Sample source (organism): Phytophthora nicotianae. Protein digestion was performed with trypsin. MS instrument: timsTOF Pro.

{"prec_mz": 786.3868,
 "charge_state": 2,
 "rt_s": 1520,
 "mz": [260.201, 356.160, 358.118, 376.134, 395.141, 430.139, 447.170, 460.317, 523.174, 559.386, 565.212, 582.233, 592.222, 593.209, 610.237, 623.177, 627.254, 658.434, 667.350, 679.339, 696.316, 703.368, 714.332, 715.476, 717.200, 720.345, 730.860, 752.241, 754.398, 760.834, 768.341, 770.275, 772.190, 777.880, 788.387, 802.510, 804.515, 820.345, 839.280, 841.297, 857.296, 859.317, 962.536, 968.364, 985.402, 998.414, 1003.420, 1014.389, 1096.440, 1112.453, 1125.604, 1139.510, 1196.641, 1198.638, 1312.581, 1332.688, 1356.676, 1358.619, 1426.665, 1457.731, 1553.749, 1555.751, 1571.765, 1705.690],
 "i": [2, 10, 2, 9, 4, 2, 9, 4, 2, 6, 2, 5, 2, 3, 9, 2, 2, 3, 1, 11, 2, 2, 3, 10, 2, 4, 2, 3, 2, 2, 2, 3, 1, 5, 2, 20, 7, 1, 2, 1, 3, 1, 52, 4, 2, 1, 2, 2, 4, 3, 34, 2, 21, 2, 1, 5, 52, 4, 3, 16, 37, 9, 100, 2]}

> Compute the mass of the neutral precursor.
With 1.00728 as the proton mass, (m/z − 1.00728) × 2 = 1570.759 Da.

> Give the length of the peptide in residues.
14 residues in total.

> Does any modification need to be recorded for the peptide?
Yes, this peptide carries carbamidomethylation on C3 and carbamidomethylation on C6.

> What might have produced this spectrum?
NTC(cam)AYC(cam)SGVVTVLK
Confidence: very high

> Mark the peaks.
260.201: y2
358.118: b3-H2O
376.134: b3
395.141: C(cam)AY internal
430.139: b4-NH3
447.170: b4
460.317: y4
559.386: y5
592.222: b5-H2O
593.209: b5-NH3
610.237: b5
715.476: y7
752.241: b6-H2O
770.275: b6
777.880: parent-NH3^2
802.510: y8
839.280: b7-H2O
857.296: b7
962.536: y9
1112.453: b10
1125.604: y10
1196.641: y11
1312.581: b12
1356.676: y12
1457.731: y13
1571.765: parent

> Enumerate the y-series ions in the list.
y2, y4, y5, y7, y8, y9, y10, y11, y12 and y13.

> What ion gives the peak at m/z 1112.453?
The ion b10 accounts for m/z 1112.453: the first 10 residues (NTCAYCSGVV), charge 1+.

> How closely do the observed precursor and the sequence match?
That is an error of +6.8 ppm, since the calculated m/z is 786.3815.